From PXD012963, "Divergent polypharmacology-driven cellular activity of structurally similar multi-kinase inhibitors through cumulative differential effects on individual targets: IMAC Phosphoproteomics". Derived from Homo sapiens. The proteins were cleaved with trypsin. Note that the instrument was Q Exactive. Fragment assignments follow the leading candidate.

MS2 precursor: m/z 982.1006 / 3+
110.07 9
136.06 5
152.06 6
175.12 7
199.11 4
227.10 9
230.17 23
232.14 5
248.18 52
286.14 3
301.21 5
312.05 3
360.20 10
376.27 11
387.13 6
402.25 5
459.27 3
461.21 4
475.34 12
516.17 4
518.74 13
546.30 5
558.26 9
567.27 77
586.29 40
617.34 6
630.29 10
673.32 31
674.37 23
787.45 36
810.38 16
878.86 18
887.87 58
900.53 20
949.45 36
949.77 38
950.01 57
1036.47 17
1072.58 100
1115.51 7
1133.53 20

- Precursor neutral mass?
  From (m/z − 1.00728) × 3 we get 2943.280 Da.

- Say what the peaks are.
  110.07 [immonium H], 175.12 [y1], 199.11 [internal PE-CO], 227.10 [internal PE], 230.17 [tag ion], 232.14 [y2], 286.14 [internal LGD], 301.21 [b1], 360.20 [y3], 387.13 [internal PEC[+57.0215]], 402.25 [b2], 459.27 [b3], 461.21 [y8-H2O++], 516.17 [internal PEC[+57.0215]E], 518.74 [y9++], 546.30 [b4], 558.26 [y10-H2O++], 567.27 [y10++], 586.29 [y5], 617.34 [b5], 630.29 [y12-H3PO4++], 673.32 [y6], 674.37 [b6], 787.45 [b7], 810.38 [y7], 887.87 [y16-H3PO4++], 900.53 [b8], 949.45 [prec-H3PO4+++], 1036.47 [y9], 1072.58 [b10], 1115.51 [y10-H2O], 1133.53 [y10]

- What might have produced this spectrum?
  [+229.1629]-ATGSAGLLGDPEC[+57.0215]EGS[+79.9663]PPEHSPEQGR
How sure: 99%

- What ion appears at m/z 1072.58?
  The peak at m/z 1072.58 is b10: the first 10 residues (ATGSAGLLGD), charge 1+.

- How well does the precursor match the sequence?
  m/z calculated: 982.1042. Resulting error: -3.7 ppm.

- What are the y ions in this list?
  y1, y2, y3, y5, y6, y7, y9 and y10.